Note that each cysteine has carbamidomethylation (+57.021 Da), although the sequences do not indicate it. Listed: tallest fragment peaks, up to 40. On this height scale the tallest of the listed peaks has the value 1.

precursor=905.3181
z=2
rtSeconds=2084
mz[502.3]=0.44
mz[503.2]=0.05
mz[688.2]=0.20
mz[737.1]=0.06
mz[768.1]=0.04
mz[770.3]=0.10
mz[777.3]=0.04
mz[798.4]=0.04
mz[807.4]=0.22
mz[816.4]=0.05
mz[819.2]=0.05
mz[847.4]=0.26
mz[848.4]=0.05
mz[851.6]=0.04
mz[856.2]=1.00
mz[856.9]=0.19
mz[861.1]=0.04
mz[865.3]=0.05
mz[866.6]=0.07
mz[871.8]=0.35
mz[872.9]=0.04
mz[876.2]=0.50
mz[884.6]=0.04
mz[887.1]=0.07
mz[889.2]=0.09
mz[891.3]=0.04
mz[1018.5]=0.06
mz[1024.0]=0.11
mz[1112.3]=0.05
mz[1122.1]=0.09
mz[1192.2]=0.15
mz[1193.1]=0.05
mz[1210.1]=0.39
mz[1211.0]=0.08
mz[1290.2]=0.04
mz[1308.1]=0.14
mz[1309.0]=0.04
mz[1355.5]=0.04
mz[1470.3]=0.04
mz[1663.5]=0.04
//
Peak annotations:
| m/z | ion |
|---|---|
| 502.3 | y4 |
| 688.2 | y5 +W |
| 816.4 | y6 +Q |
| 1355.5 | y10 |
| 819.2 | y12 2+ +S(ph)D |
| 737.1 | b6 |
| 1122.1 | b9 +EQQ |
| 1308.1 | b10 +W |
| 1663.5 | b13 +PEE |
| 798.4 | y6-H2O |
| 770.3 | y12-H3PO4 2+ |
| 768.1 | b7-H3PO4 |
| 1290.2 | b10-H2O |
| 856.2 | precursor-H3PO4 2+ |
| 503.2 | y4 isotope |
| 1309.0 | b10 isotope |
Leading candidate: TAS(ph)DS(ph)DEQQWPEEK
Confidence in the match: probable
Calculated mass: 1808.6179 Da
Mass error: +2.0 ppm
Explained intensity: 45%
Protein's organism: Mus musculus
Order not fixed by the main ion series: T1-A2, S3-D4, S5-D6, E7-Q8, P11-E13

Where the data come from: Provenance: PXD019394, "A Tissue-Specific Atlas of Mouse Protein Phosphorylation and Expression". Biological source: Mus musculus. Sample details: run type: fraction series; material: testis; extract: phosphopeptides, SCX-IMAC enrichment; fraction: 2. The enzyme used for digestion was trypsin. Instrument and fragmentation method: LTQ Orbitrap, CID. Fragment masses are of low resolution, good to about 0.5 m/z.